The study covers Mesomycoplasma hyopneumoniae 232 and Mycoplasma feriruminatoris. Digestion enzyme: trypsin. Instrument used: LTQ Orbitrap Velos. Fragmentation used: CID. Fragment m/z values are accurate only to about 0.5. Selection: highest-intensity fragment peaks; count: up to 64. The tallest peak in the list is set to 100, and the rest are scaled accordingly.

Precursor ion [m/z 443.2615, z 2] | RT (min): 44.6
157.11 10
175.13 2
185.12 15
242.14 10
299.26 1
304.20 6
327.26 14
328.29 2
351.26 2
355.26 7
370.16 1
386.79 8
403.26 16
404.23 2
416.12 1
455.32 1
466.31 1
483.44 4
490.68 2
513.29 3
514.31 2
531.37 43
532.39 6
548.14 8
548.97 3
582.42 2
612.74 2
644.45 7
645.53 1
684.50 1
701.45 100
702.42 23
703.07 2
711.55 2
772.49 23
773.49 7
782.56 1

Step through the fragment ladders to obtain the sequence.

The neutral mass is 884.508 Da for the 2+ precursor at m/z 443.2615.

In the y series, reading runs from the C-terminus and begins at water plus a proton (19.018):
y1 175.13: +156.11 = R
y2 304.20: +129.07 = E
y3 403.26: +99.06 = V
y4 531.37: +128.11 = K/Q
y5 644.45: +113.08 = L/I
y6 701.45: +57.00 = G
y7 772.49: +71.04 = A
Subtracting the last y ion from MH+: 113.03 = L/I

b ladder as read from the N-terminus, with a proton (1.007) as the base:
b2 185.12: +184.11 = possibly A + L/I, or P + S (order not shown)
b3 242.14: +57.02 = G
b4 355.26: +113.12 = L/I
b5 483.44: +128.18 = K/Q
b6 582.42: +98.98 = V
Remaining mass between the last b ion and MH+ - H2O: 285.09 = possibly E + R, or V + W (order not shown)

So the match is IAGLQVER, and its mass works out to 884.508 Da. The mass differences alone cannot distinguish L from I or K from Q.

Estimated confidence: 99%
Peak labels:
157.11  a2 or y1-H2O
175.13  y1
185.12  b2
242.14  b3
304.20  y2
327.26  a4
351.26  y6++
355.26  b4
386.79  y7++
403.26  y3
404.23  y3 isotope
483.44  b5
513.29  y4-H2O
531.37  y4
532.39  y4 isotope
582.42  b6
644.45  y5
645.53  y5 isotope
701.45  y6
702.42  y6 isotope
772.49  y7
773.49  y7 isotope